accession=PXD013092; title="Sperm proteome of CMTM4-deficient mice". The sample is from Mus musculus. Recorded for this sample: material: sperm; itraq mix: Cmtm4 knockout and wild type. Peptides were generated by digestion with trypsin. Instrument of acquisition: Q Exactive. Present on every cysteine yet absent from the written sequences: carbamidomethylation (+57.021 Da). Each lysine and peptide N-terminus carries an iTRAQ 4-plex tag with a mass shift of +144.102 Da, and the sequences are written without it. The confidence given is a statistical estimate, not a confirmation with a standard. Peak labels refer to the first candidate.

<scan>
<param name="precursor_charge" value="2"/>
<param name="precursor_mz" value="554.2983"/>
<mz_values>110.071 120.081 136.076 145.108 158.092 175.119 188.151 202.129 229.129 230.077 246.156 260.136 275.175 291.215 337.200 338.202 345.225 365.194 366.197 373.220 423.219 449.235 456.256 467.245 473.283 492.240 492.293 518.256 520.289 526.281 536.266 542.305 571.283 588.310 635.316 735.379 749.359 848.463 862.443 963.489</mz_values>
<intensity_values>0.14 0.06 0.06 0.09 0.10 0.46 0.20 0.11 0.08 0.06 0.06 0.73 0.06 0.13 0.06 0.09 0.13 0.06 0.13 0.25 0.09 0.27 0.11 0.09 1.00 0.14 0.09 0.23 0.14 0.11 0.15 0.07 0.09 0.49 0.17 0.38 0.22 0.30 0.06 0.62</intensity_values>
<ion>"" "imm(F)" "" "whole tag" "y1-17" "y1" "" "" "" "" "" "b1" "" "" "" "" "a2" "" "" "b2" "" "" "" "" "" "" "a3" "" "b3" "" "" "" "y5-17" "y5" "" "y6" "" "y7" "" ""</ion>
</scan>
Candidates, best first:
1) DIFGNEIR, probability 98%
Formula: C46[13C]3H78N13[15N]O15 | Error: -1.9 ppm | Backbone bonds with an ion: 4 of 7 | From protein: Tyrosine aminotransferase (Tat, Q8QZR1) | Taxon: Mus musculus | Precursor neutral mass: 1106.582 Da | Residues whose order the peaks leave open: G4-I7